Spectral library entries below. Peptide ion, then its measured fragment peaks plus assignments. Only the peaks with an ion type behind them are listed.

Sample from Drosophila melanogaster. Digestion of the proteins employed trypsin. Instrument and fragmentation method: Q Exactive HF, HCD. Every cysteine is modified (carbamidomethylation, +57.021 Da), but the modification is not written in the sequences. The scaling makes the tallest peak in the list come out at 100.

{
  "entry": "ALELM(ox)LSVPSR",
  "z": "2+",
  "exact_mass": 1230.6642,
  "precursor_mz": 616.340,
  "msms": [[86.097,94,"immonium L/I"],[157.134,100,"a2"],[175.119,23,"y1"],[185.129,70,"b2"],[197.129,10,"internal VP"],[215.139,14,"internal LE-CO"],[243.134,13,"internal LE"],[261.127,19,"internal LM(ox)"],[314.171,43,"b3"],[342.176,18,"y3-NH3"],[359.204,97,"y3"],[458.274,33,"y4"],[545.306,84,"y5"],[658.389,99,"y6"],[741.427,53,"y7-CH4SO"],[805.427,48,"y7"],[854.514,31,"y8-CH4SO"],[918.501,21,"y8"],[983.553,25,"y9-CH4SO"],[1047.546,16,"y9"]]
}
Conf.: firm

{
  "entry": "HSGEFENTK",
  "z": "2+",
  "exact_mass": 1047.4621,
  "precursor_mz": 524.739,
  "msms": [[74.061,6,"immonium T"],[84.082,27,"immonium K-NH3"],[87.056,3,"immonium N"],[102.055,6,"immonium E"],[110.072,100,"immonium H"],[120.081,3,"immonium F"],[129.103,52,"y1-H2O"],[130.087,14,"y1-NH3"],[147.113,21,"y1"],[197.104,3,"a2"],[225.099,23,"b2"],[230.150,3,"y2-H2O"],[248.161,10,"y2"],[345.180,3,"y3-NH3"],[362.207,9,"y3"],[411.165,5,"b4"],[515.733,17,"precursor-H2O++"],[638.318,3,"y5"],[687.275,7,"b6"],[801.323,5,"b7"],[824.378,10,"y7"],[911.418,15,"y8"]]
}
Conf.: firm

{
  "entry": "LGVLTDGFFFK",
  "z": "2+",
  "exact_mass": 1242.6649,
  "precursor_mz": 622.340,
  "msms": [[86.097,100,"immonium L/I"],[120.081,44,"immonium F"],[129.103,22,"y1-H2O"],[130.087,9,"y1-NH3"],[147.113,26,"y1"],[171.113,20,"b2"],[187.144,5,"internal LT-CO"],[197.128,8,"internal LT-H2O"],[215.140,8,"internal LT"],[270.180,9,"b3"],[294.181,7,"y2"],[441.249,6,"y3"],[645.339,12,"y5"],[760.367,5,"y6"],[861.414,12,"y7"],[974.489,22,"y8"]]
}
Conf.: firm

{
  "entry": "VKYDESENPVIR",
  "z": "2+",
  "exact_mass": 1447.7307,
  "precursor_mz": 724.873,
  "msms": [[136.076,10,"immonium Y"],[175.119,15,"y1"],[211.144,6,"b2-NH3"],[228.171,27,"b2"],[391.235,11,"b3"],[484.327,15,"y4"],[506.259,3,"b4"],[598.368,15,"y5"],[666.827,3,"y11-NH3++"],[675.338,31,"y11++"],[727.409,7,"y6"],[814.440,26,"y7"],[925.475,6,"y8-H2O"],[943.489,28,"y8"],[1058.512,40,"y9"],[1221.576,100,"y10"]]
}
Conf.: firm

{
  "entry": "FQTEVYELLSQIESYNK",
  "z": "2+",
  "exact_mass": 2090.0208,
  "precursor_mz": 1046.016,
  "msms": [[213.087,11,"internal TE-H2O"],[231.098,31,"internal TE"],[259.108,32,"b2-NH3"],[261.156,29,"y2"],[276.134,100,"b2"],[330.166,32,"internal TEV"],[359.167,11,"b3-H2O"],[377.183,13,"b3"],[488.217,26,"b4-H2O"],[511.252,63,"y4"],[640.293,50,"y5"],[735.368,10,"y6-H2O"],[753.379,36,"y6"],[864.413,11,"y7-NH3"],[881.439,12,"y7"],[968.463,96,"y8"],[1081.549,53,"y9"],[1194.628,53,"y10"],[1323.684,31,"y11"],[1486.744,96,"y12"],[1585.821,26,"y13"],[1815.885,29,"y15"]]
}
Conf.: firm